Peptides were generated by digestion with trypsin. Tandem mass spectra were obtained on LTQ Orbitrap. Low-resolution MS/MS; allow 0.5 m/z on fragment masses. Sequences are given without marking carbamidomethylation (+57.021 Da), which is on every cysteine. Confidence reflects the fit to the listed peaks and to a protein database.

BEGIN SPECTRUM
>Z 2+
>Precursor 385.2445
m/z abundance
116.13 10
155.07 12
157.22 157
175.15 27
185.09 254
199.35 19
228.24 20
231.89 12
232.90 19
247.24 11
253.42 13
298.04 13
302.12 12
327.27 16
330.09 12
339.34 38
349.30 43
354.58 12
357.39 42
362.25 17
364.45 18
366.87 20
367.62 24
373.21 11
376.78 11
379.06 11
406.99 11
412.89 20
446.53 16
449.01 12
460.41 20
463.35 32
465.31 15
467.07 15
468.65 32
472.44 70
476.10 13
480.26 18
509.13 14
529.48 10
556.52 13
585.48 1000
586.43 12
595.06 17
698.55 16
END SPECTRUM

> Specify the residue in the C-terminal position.
Lysine, symbol K.

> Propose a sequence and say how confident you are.
- AILDPLK (95%)

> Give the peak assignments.
157.22: a2 | 185.09: b2 | 339.34: y3-18 | 357.39: y3 | 472.44: y4 | 585.48: y5 | 586.43: y5 M+1

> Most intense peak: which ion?
Identity of m/z 585.48: y5 - the last 5 residues (LDPLK), charge 1+.

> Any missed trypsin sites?
It has none.

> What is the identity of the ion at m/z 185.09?
The ion at m/z 185.09 is b2, corresponding to the first 2 residues (AI), charge 1+.